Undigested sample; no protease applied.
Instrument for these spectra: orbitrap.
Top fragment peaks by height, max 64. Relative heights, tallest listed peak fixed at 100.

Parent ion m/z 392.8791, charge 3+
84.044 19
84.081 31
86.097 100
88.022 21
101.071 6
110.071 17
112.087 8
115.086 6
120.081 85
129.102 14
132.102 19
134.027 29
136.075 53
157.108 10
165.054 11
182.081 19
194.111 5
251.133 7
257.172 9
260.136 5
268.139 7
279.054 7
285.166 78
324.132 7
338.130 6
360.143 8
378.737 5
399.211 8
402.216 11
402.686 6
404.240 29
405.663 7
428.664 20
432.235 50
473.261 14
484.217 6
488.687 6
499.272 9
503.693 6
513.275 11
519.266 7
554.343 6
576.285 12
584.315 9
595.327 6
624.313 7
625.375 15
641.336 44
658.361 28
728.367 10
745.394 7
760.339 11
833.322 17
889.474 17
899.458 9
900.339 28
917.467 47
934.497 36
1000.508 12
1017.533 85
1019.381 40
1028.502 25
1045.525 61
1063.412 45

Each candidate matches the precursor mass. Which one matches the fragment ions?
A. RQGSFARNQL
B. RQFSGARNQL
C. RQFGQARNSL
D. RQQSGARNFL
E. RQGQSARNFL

B, i.e. RQFSGARNQL. Compare the matched b and y ions: 6 for A, 11 for B, 5 for C, 3 for D and 3 for E.

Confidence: 0.99
Peak assignments: imm. Q-NH3 = 84.044, imm. L/I = 86.097, imm. Q = 101.071, imm. R-NH3 = 112.087, imm. F = 120.081, y1 = 132.102, b4-H2O(2+) = 251.133, a2 = 257.172, b4(2+) = 260.136, b2-NH3 = 268.139, b2 = 285.166, RNQ internal = 399.211, b7(2+) = 402.216, a3 = 404.240, b3 = 432.235, y4-NH3 = 513.275, b4 = 519.266, b5 = 576.285, y5-NH3 = 584.315, y6-NH3 = 641.336, y6 = 658.361, y7-NH3 = 728.367, y7 = 745.394, a8 = 889.474, b8-H2O = 899.458, b8 = 917.467, a9 = 1017.533, b9-NH3 = 1028.502, b9 = 1045.525